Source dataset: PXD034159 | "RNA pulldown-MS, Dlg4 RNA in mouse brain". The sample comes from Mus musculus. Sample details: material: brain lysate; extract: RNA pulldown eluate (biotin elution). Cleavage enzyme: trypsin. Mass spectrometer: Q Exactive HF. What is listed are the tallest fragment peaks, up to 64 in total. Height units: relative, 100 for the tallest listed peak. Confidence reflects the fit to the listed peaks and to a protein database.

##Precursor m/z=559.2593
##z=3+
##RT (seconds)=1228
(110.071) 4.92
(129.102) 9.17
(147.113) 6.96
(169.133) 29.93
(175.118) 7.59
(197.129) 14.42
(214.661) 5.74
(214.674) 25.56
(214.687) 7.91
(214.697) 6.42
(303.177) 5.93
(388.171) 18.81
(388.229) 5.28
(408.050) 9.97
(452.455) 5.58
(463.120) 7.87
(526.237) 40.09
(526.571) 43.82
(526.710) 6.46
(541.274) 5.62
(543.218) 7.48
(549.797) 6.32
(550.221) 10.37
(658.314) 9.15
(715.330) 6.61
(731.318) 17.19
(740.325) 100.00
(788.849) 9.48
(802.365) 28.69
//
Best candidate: VPPEEGHQSGPEEQR, probability 99%
Mods: none
Chemical formula: C69H106N22O27
Matched intensity: 71%
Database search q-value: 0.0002
Source protein: Capping protein-inhibiting regulator of actin dynamics (Cracd, Q5PR69)
Location: 301-315
Organism: Mus musculus
Neutral mass: 1674.756 Da
Order not shown by the fragments: P3-Q8, P11-E13
Assigned peaks:
* 110.071 = imm(H)
* 169.133 = a2+
* 175.118 = y1+
* 197.129 = b2+
* 303.177 = y2+
* 526.237 = y14+++
* 526.571 = y14+++ isotope
* 550.221 = internal PEEGH
* 658.314 = y5+
* 715.330 = y6+
* 731.318 = y13-H2O++
* 740.325 = y13++
* 788.849 = y14++
* 802.365 = y7+